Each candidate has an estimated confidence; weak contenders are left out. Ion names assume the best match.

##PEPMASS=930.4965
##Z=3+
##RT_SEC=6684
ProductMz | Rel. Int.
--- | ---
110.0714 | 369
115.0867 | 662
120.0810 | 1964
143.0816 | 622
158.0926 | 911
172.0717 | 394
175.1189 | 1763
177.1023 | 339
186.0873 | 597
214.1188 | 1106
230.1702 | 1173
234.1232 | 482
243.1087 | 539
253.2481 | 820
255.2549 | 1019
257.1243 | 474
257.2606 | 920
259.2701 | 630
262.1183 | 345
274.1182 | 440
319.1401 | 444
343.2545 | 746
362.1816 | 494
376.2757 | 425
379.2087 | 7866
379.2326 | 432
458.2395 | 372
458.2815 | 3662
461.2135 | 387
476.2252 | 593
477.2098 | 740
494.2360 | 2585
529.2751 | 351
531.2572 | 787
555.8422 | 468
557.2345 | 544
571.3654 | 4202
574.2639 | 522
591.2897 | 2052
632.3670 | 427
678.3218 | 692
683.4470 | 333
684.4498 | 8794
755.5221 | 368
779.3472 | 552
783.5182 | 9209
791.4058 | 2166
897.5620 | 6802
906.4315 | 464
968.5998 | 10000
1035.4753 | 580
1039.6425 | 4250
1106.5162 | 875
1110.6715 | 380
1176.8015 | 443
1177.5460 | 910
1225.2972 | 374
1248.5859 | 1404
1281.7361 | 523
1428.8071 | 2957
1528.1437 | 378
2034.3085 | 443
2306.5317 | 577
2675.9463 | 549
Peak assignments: y1+ = 175.1189 | y3+ = 379.2087 | y4+ = 494.2360 | y5+ = 591.2897 | y6+ = 678.3218 | y7+ = 791.4058 | y8+ = 906.4315 | y9+ = 1035.4753 | y10+ = 1106.5162 | y11+ = 1177.5460 | y12+ = 1248.5859 | b1+ = 343.2545 | b2+ = 458.2815 | b3+ = 571.3654 | b4+ = 684.4498 | b5+ = 783.5182 | b6+ = 897.5620 | b7+ = 968.5998 | b8+ = 1039.6425 | b9+ = 1110.6715 | b11+ = 1281.7361 | b12+ = 1428.8071 | y1-NH3+ = 158.0926 | y3-NH3+ = 362.1816 | y4-H2O+ = 476.2252 | y4-NH3+ = 477.2098 | y5-NH3+ = 574.2639 | a5+ = 755.5221 | int AA-CO = 115.0867 | int AA = 143.0816 | int GN = 172.0717 | int NA = 186.0873 | int VN = 214.1188 | int NF-CO = 234.1232 | int AGN = 243.1087 | int NAA = 257.1243 | int NF = 262.1183 | int GNF = 319.1401 | immonium F = 120.0810 | intact tag = 230.1702
Matches: {"(tmt)-IDILVNAAAGNFLAAAEDLSPN(deam)GFR": "99%"}
Formula: C122[13C]4H198N31[15N]O39
Error: +2.8 ppm
Matched intensity: 87%
Backbone bonds with an ion: 22 of 24
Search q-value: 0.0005
Precursor neutral mass: 2788.468 Da
Residues whose order the peaks leave open: G10-N11, G23-F24

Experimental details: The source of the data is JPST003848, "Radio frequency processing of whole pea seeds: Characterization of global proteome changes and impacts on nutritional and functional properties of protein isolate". Organism: Lathyrus oleraceus subsp. oleraceus. Experimental condition: material: seed protein isolate. Digest: trypsin. Mass spectrometer: Q Exactive.